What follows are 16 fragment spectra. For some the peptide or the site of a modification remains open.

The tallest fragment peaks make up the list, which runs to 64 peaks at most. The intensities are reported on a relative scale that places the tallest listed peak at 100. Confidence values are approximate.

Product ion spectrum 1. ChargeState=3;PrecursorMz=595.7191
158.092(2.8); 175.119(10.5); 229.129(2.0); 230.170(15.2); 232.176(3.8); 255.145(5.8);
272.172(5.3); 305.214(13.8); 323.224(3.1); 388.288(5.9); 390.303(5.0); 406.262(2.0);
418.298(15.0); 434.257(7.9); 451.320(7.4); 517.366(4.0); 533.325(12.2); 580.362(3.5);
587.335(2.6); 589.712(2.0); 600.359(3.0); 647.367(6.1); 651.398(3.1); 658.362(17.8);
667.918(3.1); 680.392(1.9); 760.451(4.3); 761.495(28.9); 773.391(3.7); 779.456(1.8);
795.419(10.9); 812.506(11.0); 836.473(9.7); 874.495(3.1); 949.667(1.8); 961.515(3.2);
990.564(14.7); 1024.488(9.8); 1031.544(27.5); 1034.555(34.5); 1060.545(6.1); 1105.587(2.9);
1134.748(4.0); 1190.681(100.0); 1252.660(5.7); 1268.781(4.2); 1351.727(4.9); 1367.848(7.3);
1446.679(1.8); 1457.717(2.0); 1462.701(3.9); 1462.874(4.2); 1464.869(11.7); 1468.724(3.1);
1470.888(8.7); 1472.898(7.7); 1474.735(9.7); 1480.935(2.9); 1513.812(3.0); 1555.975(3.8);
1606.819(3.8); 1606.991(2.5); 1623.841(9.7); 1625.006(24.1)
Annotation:
451.320	y1
580.362	y2
651.398	y3
779.456	y5
836.473	y6
1268.781	y7
1367.848	y8
418.298	b1
517.366	b2
949.667	b3
1134.748	b6
667.918	b8++
390.303	a1
589.712	precursor-H2O+++
305.214	cleaved tag
Putative IDs:
1. [+304.2071]-IVK[+304.2071]GGAAEK[+304.2071] (confidence 90%)
Monoisotopic mass: 1784.1342 Da
Precursor mass error: +0.7 ppm
Observed mass: 1784.135 Da

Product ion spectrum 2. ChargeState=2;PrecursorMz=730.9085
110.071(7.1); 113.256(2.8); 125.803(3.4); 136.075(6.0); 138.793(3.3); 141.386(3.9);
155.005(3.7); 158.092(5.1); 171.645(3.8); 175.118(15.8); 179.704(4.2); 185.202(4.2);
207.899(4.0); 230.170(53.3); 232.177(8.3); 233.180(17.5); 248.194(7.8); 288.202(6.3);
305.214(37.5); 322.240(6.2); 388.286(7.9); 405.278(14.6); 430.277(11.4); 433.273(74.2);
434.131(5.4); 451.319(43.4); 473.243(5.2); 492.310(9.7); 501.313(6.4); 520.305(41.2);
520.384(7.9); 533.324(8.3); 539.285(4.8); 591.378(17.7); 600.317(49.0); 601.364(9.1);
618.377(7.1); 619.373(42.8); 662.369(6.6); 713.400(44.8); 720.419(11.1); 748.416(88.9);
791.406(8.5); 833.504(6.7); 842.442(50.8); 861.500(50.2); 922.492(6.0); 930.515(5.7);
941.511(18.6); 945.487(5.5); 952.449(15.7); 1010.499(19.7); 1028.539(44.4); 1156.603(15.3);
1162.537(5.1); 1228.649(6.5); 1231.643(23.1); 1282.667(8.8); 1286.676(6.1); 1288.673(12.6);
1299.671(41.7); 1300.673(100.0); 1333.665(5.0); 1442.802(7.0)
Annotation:
451.319	y1
600.317	y2
713.400	y3
842.442	y4
941.511	y5
1028.539	y6
433.273	b1
520.305	b2
619.373	b3
748.416	b4
861.500	b5
1010.499	b6
601.364	b3-H2O
405.278	a1
492.310	a2
591.378	a3
720.419	a4
833.504	a5
305.214	cleaved tag
Putative IDs:
1. [+304.2071]-QSVELC[+45.9877]K[+304.2071] (confidence 90%)
Observed mass: 1459.802 Da

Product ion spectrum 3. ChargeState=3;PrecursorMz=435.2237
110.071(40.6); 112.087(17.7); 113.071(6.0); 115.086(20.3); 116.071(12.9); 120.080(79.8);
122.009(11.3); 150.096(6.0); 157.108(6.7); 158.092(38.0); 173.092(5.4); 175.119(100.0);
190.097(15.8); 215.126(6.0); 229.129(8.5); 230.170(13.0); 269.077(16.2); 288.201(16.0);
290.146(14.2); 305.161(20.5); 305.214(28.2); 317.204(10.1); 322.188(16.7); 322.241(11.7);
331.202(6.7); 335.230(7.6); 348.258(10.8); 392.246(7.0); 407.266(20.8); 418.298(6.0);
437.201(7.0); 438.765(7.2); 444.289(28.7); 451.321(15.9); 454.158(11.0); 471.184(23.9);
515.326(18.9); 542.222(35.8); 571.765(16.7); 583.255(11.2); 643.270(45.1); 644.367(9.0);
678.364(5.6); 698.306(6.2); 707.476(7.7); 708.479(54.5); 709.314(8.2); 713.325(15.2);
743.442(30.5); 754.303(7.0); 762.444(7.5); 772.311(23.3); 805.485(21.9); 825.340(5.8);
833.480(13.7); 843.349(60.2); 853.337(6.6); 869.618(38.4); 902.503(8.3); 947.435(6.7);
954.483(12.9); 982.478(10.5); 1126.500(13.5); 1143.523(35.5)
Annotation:
175.119	y1
322.188	y2
471.184	y3
542.222	y4
643.270	y5
772.311	y6
843.349	y7
331.202	b3++
762.444	b4
833.480	b5
982.478	b6
157.108	y1-H2O
158.092	y1-NH3
305.161	y2-NH3
454.158	y3-NH3
754.303	y6-H2O
825.340	y7-H2O
515.326	b2-NH3
644.367	b3-NH3
805.485	a5
954.483	a6
173.092	internal TA
112.087	immonium R-NH3
120.080	immonium F
305.214	cleaved tag
Putative IDs:
1. [+304.2071]-RAETAC[+45.9877]FR (confidence 90%)
Observed mass: 1302.649 Da

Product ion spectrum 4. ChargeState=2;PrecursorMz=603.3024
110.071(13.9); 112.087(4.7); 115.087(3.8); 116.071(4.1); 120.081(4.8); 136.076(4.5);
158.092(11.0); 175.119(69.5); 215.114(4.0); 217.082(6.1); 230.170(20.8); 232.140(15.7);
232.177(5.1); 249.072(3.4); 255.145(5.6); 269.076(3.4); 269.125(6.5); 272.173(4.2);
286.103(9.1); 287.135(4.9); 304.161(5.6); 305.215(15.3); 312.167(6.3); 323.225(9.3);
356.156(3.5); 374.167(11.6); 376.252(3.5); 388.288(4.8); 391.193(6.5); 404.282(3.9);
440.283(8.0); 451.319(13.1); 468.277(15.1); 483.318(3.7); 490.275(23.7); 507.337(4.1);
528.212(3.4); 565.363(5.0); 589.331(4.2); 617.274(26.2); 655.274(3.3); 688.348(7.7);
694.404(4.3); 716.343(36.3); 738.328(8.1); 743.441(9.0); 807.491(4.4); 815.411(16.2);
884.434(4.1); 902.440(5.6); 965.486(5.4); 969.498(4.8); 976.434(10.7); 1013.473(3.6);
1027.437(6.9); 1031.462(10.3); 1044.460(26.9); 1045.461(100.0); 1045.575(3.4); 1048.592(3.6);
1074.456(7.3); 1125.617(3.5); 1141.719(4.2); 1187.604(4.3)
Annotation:
175.119	y1
304.161	y2
391.193	y3
589.331	y5
738.328	y6
468.277	b1
617.274	b2
716.343	b3
815.411	b4
902.440	b5
158.092	y1-NH3
287.135	y2-NH3
374.167	y3-NH3
884.434	b5-H2O
1013.473	b6-H2O
440.283	a1
688.348	a3
112.087	immonium R-NH3
136.076	immonium Y
305.215	cleaved tag
Putative IDs:
1. [+304.2071]-YC[+45.9877]VVSER (confidence 90%)
Observed mass: 1204.590 Da

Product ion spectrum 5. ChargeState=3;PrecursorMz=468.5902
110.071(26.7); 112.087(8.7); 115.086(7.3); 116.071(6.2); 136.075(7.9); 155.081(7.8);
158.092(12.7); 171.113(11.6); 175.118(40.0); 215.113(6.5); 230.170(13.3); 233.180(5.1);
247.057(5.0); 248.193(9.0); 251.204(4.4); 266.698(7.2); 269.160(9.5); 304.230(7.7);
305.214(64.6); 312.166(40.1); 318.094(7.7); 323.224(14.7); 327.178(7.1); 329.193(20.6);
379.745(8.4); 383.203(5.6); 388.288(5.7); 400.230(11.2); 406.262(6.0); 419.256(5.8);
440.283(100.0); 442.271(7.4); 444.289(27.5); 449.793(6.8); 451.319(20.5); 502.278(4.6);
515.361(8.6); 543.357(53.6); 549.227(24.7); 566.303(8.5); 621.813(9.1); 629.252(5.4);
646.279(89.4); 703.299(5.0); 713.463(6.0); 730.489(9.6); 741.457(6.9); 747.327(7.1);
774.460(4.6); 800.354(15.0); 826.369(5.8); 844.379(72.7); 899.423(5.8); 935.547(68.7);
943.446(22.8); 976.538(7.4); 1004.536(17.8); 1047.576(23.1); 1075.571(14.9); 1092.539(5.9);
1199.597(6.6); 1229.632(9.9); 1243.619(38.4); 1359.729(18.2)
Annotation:
175.118	y1
329.193	y3
400.230	y4
549.227	y5
646.279	y6
747.327	y7
844.379	y8
943.446	y9
379.745	b4++
1004.536	b6
1075.571	b7
158.092	y1-NH3
215.113	y2-NH3
312.166	y3-NH3
383.203	y4-NH3
629.252	y6-NH3
826.369	y8-H2O
543.357	b2-NH3
741.457	b4-NH3
976.538	a6
1047.576	a7
155.081	internal PG
247.057	internal PC[+45.9877]
318.094	internal PC[+45.9877]A
112.087	immonium R-NH3
305.214	cleaved tag
Putative IDs:
1. [+304.2071]-RVPTPC[+45.9877]APGR (confidence 90%)
Observed mass: 1402.749 Da

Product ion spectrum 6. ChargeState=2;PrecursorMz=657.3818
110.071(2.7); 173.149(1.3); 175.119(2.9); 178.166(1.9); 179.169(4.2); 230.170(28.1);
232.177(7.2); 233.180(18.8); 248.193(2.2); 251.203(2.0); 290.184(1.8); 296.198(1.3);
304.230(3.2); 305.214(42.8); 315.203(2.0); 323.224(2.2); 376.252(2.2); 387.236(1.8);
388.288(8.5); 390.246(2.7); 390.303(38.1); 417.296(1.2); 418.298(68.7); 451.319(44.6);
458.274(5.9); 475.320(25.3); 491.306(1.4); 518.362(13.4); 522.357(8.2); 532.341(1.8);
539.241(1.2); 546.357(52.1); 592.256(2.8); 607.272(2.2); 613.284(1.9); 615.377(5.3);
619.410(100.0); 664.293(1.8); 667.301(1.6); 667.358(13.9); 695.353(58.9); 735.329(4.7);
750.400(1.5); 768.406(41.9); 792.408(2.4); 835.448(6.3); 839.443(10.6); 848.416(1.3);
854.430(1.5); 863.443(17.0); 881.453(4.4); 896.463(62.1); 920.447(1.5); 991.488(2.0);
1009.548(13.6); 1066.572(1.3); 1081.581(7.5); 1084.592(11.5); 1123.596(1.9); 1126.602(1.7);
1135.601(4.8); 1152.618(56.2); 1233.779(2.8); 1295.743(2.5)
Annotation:
451.319	y1
522.357	y2
619.410	y3
768.406	y4
839.443	y5
896.463	y6
418.298	b1
475.320	b2
546.357	b3
695.353	b4
792.408	b5
863.443	b6
750.400	y4-H2O
390.303	a1
518.362	a3
667.358	a4
835.448	a6
305.214	cleaved tag
Putative IDs:
1. [+304.2071]-IGAC[+45.9877]PAK[+304.2071] (confidence 90%)
Observed mass: 1312.749 Da

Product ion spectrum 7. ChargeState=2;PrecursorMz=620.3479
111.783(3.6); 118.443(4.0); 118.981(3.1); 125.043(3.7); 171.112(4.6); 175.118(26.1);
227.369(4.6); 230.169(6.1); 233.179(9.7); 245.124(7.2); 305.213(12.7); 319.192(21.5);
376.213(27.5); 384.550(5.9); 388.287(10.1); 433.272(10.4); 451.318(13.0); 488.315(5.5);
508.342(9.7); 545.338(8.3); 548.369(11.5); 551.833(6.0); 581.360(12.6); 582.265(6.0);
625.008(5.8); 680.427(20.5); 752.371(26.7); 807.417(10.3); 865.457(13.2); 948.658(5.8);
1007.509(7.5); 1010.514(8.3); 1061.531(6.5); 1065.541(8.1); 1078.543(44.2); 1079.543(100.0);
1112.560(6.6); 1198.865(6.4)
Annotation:
175.118	y1
488.315	y4
545.338	y5
807.417	y7
433.272	b1
582.265	b2
752.371	b4
865.457	b5
245.124	y2-NH3
305.213	cleaved tag
Putative IDs:
1. [+304.2071]-QC[+45.9877]LGLLSR (confidence 90%)
Observed mass: 1238.681 Da

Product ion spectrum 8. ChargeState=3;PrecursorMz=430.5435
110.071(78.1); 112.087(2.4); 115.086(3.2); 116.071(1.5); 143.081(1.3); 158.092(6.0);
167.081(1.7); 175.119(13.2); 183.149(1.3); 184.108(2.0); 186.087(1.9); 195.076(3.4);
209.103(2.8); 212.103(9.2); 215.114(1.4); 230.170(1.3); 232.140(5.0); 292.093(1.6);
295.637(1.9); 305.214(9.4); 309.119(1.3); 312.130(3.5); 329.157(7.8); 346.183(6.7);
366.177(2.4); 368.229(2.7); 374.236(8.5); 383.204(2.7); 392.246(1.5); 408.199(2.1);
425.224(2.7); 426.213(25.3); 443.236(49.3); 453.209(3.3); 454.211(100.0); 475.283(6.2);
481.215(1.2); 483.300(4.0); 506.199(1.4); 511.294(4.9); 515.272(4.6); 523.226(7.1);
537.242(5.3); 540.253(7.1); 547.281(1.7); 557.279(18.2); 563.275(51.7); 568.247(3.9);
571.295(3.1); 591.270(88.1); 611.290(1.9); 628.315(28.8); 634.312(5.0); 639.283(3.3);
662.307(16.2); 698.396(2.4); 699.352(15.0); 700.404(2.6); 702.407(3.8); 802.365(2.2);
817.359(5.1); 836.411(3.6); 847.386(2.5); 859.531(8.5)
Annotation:
175.119	y1
232.140	y2
346.183	y3
443.236	y4
557.279	y5
628.315	y6
699.352	y7
836.411	y8
454.211	b1
591.270	b2
662.307	b3
847.386	b5
158.092	y1-NH3
215.114	y2-NH3
329.157	y3-NH3
425.224	y4-H2O
540.253	y5-NH3
611.290	y6-NH3
426.213	a1
563.275	a2
634.312	a3
115.086	internal AA-CO
143.081	internal AA
184.108	internal NP-CO
186.087	internal AN
209.103	internal HA
212.103	internal NP
110.071	immonium H
112.087	immonium R-NH3
305.214	cleaved tag
Putative IDs:
1. [+304.2071]-C[+45.9877]HAANPNGR (confidence 90%)
Observed mass: 1288.609 Da

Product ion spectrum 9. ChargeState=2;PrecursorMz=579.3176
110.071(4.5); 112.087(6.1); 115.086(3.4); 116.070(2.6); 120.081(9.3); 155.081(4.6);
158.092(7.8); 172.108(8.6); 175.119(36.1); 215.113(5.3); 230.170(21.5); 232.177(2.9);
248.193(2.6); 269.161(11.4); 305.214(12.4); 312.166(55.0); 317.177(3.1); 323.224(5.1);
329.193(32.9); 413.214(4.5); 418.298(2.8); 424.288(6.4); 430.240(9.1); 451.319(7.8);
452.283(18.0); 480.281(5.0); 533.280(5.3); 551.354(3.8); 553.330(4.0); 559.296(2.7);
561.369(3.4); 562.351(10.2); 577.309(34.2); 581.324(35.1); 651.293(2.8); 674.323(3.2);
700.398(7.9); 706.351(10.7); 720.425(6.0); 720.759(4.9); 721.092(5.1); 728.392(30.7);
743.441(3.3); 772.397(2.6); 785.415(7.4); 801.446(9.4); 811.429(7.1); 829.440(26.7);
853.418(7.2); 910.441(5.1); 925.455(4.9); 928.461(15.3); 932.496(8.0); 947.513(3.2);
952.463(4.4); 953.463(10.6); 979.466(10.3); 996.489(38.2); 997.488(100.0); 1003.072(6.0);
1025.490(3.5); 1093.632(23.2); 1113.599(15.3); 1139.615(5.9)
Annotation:
175.119	y1
329.193	y3
430.240	y4
577.309	y5
706.351	y6
452.283	b1
581.324	b2
728.392	b3
829.440	b4
158.092	y1-NH3
215.113	y2-NH3
312.166	y3-NH3
413.214	y4-NH3
559.296	y5-H2O
811.429	b4-H2O
424.288	a1
553.330	a2
700.398	a3
801.446	a4
155.081	internal PG
112.087	immonium R-NH3
120.081	immonium F
305.214	cleaved tag
Putative IDs:
1. [+304.2071]-FEFTPGR (confidence 99%)
Monoisotopic mass: 1156.6201 Da
Precursor mass error: +0.4 ppm
Observed mass: 1156.621 Da

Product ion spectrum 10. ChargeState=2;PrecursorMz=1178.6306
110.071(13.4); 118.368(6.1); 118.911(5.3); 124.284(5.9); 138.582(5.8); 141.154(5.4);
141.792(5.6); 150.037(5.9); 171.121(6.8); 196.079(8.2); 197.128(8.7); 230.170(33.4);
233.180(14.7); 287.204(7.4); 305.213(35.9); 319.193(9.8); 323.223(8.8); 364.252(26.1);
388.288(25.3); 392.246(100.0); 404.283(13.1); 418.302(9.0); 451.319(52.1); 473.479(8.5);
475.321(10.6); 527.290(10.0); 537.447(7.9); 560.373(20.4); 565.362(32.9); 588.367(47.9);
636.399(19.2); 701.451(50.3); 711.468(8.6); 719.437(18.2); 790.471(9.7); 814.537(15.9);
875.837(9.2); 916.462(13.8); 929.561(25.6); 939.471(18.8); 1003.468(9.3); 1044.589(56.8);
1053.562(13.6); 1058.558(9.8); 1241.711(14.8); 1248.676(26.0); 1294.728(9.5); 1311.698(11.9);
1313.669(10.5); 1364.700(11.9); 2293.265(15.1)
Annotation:
451.319	y1
565.362	y2
636.399	y3
1003.468	y6
392.246	b1
588.367	b3
701.451	b4
814.537	b5
929.561	b6
1044.589	b7
719.437	y4-CH4SO
790.471	y5-CH4SO
939.471	y6-CH4SO
1248.676	y9-CH4SO
364.252	a1
560.373	a3
197.128	internal PV
305.213	cleaved tag
Putative IDs:
1. [+304.2071]-SPVLLDDPVLC[+45.9877]AM[+15.9949]ANK[+304.2071] (confidence 90%)
Observed mass: 2355.247 Da

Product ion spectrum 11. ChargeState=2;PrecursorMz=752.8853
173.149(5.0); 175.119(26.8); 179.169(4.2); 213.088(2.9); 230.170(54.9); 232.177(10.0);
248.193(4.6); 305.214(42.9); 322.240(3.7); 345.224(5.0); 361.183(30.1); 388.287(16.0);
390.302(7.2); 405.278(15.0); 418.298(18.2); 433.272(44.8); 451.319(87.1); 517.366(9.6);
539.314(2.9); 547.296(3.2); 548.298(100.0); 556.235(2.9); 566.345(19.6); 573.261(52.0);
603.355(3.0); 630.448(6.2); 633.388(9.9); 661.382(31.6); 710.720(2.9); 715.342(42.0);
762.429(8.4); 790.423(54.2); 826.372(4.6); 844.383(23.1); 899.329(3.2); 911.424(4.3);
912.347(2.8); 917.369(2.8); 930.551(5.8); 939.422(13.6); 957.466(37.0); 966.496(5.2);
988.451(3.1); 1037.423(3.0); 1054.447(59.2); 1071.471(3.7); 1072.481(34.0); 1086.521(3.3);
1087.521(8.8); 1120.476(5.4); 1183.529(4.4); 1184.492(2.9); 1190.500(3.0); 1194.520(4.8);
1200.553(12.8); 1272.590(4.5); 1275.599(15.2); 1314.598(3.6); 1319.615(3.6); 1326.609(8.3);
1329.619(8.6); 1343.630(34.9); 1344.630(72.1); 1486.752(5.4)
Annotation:
451.319	y1
566.345	y2
715.342	y3
844.383	y4
957.466	y5
433.272	b1
548.298	b2
661.382	b3
790.423	b4
939.422	b5
1054.447	b6
826.372	y4-H2O
1037.423	b6-NH3
405.278	a1
633.388	a3
762.429	a4
911.424	a5
305.214	cleaved tag
Putative IDs:
1. [+304.2071]-QDLEC[+45.9877]DK[+304.2071] (confidence 90%)
Observed mass: 1503.756 Da

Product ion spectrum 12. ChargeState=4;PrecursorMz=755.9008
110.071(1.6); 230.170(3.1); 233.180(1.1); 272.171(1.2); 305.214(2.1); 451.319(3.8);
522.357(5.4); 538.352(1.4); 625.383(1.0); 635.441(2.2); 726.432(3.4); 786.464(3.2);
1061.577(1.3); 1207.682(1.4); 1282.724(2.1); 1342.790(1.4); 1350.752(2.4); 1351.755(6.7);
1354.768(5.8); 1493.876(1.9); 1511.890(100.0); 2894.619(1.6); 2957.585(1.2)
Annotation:
451.319	y1
522.357	y2
635.441	y3
110.071	immonium H
305.214	cleaved tag
Putative IDs:
1. [+304.2071]-TAQDK[+304.2071]IEEM[+15.9949]EM[+15.9949]TNSHLAK[+304.2071] (confidence 60%)
Observed mass: 3019.574 Da

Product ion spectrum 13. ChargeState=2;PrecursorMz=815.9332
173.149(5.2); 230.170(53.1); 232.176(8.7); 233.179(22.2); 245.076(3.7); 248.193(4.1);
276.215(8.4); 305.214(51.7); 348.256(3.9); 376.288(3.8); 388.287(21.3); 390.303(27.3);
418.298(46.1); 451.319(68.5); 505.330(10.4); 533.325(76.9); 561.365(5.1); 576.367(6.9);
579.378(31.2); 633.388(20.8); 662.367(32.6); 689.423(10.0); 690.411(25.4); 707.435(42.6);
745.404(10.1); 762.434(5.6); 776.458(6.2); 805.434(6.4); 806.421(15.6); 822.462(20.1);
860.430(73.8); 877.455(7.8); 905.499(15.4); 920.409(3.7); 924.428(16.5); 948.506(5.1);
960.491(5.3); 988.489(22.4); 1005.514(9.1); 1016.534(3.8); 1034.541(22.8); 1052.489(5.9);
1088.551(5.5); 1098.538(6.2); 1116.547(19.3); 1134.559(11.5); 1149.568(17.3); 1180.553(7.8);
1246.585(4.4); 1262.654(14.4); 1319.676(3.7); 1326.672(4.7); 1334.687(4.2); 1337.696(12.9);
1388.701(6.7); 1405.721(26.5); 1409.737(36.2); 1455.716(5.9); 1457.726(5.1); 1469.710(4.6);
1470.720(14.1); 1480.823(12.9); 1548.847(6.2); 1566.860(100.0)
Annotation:
451.319	y1
579.378	y2
707.435	y3
822.462	y4
1098.538	y6
418.298	b1
533.325	b2
662.367	b3
924.428	b5
1052.489	b6
1180.553	b7
561.365	y2-H2O
689.423	y3-H2O
690.411	y3-NH3
805.434	y4-NH3
905.499	y5-CH4SO
1034.541	y6-CH4SO
1149.568	y7-CH4SO
745.404	b4-CH4SO
860.430	b5-CH4SO
988.489	b6-CH4SO
1116.547	b7-CH4SO
390.303	a1
505.330	a2
305.214	cleaved tag
Putative IDs:
1. [+304.2071]-LDEM[+15.9949]DQQK[+304.2071] (confidence 99%)
Monoisotopic mass: 1629.8529 Da
Precursor mass error: -0.7 ppm
Observed mass: 1629.852 Da

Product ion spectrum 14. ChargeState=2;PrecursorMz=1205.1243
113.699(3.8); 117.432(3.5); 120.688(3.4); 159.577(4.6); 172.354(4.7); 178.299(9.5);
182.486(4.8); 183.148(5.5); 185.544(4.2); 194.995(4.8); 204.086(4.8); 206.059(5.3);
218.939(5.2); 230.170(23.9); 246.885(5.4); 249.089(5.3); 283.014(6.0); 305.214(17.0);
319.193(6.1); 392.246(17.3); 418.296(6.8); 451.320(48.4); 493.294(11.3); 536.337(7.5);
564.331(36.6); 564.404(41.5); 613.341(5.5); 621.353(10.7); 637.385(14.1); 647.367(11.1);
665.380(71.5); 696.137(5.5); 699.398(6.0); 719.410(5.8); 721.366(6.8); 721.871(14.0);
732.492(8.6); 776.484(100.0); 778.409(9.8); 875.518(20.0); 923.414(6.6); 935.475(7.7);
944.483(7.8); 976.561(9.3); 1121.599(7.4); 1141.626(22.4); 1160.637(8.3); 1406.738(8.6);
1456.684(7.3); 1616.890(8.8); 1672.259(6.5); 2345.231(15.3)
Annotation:
451.320	y1
564.404	y2
776.484	y4
392.246	b1
493.294	b2
564.331	b3
665.380	b4
875.518	b6
976.561	b7
1121.599	y7-CH4SO
647.367	b4-H2O
1456.684	b11-CH4SO
536.337	a3
637.385	a4
249.089	internal TM[+15.9949]
305.214	cleaved tag
Putative IDs:
1. [+304.2071]-STATPLTM[+15.9949]TM[+15.9949]C[+45.9877]LPDLK[+304.2071] (confidence 90%)
Observed mass: 2408.234 Da

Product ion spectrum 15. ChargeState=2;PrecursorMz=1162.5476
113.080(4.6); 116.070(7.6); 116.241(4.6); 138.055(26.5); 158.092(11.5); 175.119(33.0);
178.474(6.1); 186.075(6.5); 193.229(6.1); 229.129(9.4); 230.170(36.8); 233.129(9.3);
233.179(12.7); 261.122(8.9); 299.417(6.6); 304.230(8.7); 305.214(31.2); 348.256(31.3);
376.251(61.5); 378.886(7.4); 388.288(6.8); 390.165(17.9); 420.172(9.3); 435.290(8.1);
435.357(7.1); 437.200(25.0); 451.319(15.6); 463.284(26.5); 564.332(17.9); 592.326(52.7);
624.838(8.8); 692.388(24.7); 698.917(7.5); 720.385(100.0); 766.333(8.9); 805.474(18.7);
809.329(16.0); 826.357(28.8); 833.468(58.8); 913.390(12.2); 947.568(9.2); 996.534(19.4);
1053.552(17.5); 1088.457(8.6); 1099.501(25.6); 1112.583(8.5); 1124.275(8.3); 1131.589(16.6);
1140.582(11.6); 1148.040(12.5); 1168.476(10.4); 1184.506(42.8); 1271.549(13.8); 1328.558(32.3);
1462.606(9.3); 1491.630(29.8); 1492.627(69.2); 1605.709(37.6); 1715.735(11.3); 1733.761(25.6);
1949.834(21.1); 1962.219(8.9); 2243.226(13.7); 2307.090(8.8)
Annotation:
175.119	y1
437.200	y3
826.357	y6
913.390	y7
1184.506	y10
1271.549	y11
1328.558	y12
1491.630	y13
376.251	b1
463.284	b2
592.326	b3
720.385	b4
833.468	b5
996.534	b6
1053.552	b7
1140.582	b8
158.092	y1-NH3
420.172	y3-NH3
809.329	y6-NH3
1715.735	y15-NH3
348.256	a1
435.290	a2
564.332	a3
692.388	a4
805.474	a5
1112.583	a8
233.129	internal PY-CO
261.122	internal PY
390.165	internal PYE
305.214	cleaved tag
Putative IDs:
1. [+304.2071]-ASEQIYGSPSSSPYEC[+45.9877]LR (confidence 90%)
Observed mass: 2323.081 Da

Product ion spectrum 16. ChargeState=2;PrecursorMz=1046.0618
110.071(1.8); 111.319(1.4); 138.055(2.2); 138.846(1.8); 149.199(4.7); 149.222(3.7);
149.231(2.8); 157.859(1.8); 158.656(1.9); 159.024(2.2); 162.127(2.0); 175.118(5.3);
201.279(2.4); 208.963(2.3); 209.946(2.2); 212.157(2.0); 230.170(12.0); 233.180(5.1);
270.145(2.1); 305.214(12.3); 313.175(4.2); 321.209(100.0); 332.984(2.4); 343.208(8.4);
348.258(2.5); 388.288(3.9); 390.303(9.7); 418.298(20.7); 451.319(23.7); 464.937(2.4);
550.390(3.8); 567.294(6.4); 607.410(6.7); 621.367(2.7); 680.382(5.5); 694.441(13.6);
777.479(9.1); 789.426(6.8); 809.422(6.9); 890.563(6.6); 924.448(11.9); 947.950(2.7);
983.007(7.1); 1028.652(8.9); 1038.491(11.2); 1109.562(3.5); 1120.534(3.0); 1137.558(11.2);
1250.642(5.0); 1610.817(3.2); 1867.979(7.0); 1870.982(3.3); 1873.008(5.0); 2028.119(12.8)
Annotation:
451.319	y1
550.390	y2
607.410	y3
694.441	y4
418.298	b1
567.294	b2
680.382	b3
809.422	b4
924.448	b5
1038.491	b6
1137.558	b7
1250.642	b8
777.479	y5-CH4SO
890.563	y6-CH4SO
1120.534	b7-NH3
390.303	a1
1109.562	a7
305.214	cleaved tag
Putative IDs:
1. [+304.2071]-IC[+45.9877]LEDNVLM[+15.9949]SGVK[+304.2071] (confidence 90%)
Observed mass: 2090.109 Da

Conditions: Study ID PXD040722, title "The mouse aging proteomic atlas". The sample material stems from Mus musculus. enzyme=trypsin. What were the spectra measured on? Orbitrap Fusion Lumos.